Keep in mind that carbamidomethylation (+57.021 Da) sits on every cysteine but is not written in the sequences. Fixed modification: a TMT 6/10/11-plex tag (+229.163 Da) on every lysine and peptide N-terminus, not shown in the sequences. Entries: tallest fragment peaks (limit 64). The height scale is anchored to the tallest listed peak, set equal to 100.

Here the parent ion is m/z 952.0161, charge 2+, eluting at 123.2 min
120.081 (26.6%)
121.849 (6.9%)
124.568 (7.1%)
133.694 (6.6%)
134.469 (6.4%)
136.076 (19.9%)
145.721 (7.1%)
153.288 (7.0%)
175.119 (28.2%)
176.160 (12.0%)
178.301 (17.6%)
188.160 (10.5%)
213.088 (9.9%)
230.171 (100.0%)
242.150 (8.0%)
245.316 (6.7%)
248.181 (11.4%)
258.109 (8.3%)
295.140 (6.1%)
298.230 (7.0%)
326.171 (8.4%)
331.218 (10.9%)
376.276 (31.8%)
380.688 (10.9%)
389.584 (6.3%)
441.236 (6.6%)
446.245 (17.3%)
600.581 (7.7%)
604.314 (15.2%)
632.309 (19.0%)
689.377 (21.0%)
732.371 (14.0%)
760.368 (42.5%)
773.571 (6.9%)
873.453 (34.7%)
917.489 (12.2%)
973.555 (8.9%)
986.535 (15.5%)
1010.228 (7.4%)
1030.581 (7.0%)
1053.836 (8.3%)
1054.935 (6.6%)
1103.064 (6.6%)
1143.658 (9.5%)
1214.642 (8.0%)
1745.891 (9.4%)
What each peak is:
175.119  y1
230.171  whole tag
331.218  b1
446.245  b2
604.314  a4
632.309  b4
689.377  y5
732.371  a5
760.368  b5
873.453  b6
917.489  y7
986.535  b7
1030.581  y8
1143.658  y9
1214.642  b9
Best hit: TDGEQLIVEILQCR
P(correct): 0.99
Lower-ranked matches: nothing close
Modifications: only the fixed ones
Elemental formula: C78[13C]4H140N21[15N]O27S
Monoisotopic mass: 1902.0084 Da
Precursor error: +4.9 ppm
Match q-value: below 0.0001
Protein match: Protein piccolo (Pclo, Q9QYX7)
Location: 4947-4960
Observed mass: 1902.018 Da

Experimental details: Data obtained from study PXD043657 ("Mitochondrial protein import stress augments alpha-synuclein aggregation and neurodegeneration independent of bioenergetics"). The analysed material came from Mus musculus. Mouse model of Parkinson disease expressing A53T alpha-synuclein was compared with the same model carrying a mild mitochondrial protein import clogger (Ant1 mutant). Detergent-insoluble fractions of spinal cord were analysed by TMT proteomics to find co-aggregating mitochondrial proteins. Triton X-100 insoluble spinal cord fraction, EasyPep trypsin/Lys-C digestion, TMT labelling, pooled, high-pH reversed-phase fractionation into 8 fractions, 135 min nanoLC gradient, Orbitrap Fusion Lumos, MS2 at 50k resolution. Sample conditions: material: spinal cord, Triton X-100 insoluble fraction; extract: 0.5% Triton X-100 insoluble fraction. Digestion of the proteins employed trypsin. The experiment used Orbitrap Fusion Lumos as its mass spectrometer.